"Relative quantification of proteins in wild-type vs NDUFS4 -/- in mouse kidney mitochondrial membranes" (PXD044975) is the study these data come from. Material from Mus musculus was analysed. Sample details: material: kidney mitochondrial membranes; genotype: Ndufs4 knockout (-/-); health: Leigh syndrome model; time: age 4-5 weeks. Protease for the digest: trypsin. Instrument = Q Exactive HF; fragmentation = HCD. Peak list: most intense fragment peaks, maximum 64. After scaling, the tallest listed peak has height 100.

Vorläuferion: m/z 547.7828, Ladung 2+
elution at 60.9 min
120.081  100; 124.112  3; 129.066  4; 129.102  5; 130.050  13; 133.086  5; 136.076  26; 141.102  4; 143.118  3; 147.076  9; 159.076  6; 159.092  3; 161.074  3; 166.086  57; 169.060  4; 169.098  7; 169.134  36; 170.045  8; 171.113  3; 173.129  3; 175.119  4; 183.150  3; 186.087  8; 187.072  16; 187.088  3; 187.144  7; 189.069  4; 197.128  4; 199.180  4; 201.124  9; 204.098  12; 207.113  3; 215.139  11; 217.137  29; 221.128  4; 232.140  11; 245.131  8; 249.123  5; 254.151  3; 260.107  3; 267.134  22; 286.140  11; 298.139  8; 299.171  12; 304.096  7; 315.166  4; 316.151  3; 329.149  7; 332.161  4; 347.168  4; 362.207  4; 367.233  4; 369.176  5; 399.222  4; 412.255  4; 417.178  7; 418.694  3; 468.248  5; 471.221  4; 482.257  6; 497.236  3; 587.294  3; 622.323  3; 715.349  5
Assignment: LMGDLGQLTF
Confidence: 99%
Share of listed intensity explained: 53%
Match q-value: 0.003
Order taken from the database: L1-M2, G3-D4, L5-G6
Peak assignments:
120.081  100 <F immonium>; 124.112  3 <unknown>; 129.066  4 <unknown>; 129.102  5 <unknown>; 130.050  13 <unknown>; 133.086  5 <unknown>; 136.076  26 <unknown>; 141.102  4 <unknown>; 143.118  3 <int. LG-28>; 147.076  9 <unknown>; 159.076  6 <unknown>; 159.092  3 <unknown>; 161.074  3 <int. MG-28>; 166.086  57 <y1>; 169.060  4 <unknown>; 169.098  7 <unknown>; 169.134  36 <unknown>; 170.045  8 <unknown>; 171.113  3 <int. LG>; 173.129  3 <unknown>; 175.119  4 <unknown>; 183.150  3 <unknown>; 186.087  8 <int. GQ>; 187.072  16 <unknown>; 187.088  3 <unknown>; 187.144  7 <int. LT-28>; 189.069  4 <int. MG>; 197.128  4 <int. LT-18>; 199.180  4 <unknown>; 201.124  9 <unknown>; 204.098  12 <unknown>; 207.113  3 <unknown>; 215.139  11 <int. LT>; 217.137  29 <a2>; 221.128  4 <unknown>; 232.140  11 <unknown>; 245.131  8 <b2>; 249.123  5 <y2-18>; 254.151  3 <unknown>; 260.107  3 <unknown>; 267.134  22 <y2>; 286.140  11 <int. GDL>; 298.139  8 <unknown>; 299.171  12 <int. LGQ>; 304.096  7 <int. MGD>; 315.166  4 <unknown>; 316.151  3 <unknown>; 329.149  7 <unknown>; 332.161  4 <unknown>; 347.168  4 <unknown>; 362.207  4 <y3-18>; 367.233  4 <unknown>; 369.176  5 <unknown>; 399.222  4 <unknown>; 412.255  4 <int. LGQL>; 417.178  7 <b4>; 418.694  3 <unknown>; 468.248  5 <unknown>; 471.221  4 <unknown>; 482.257  6 <unknown>; 497.236  3 <unknown>; 587.294  3 <b6>; 622.323  3 <unknown>; 715.349  5 <b7>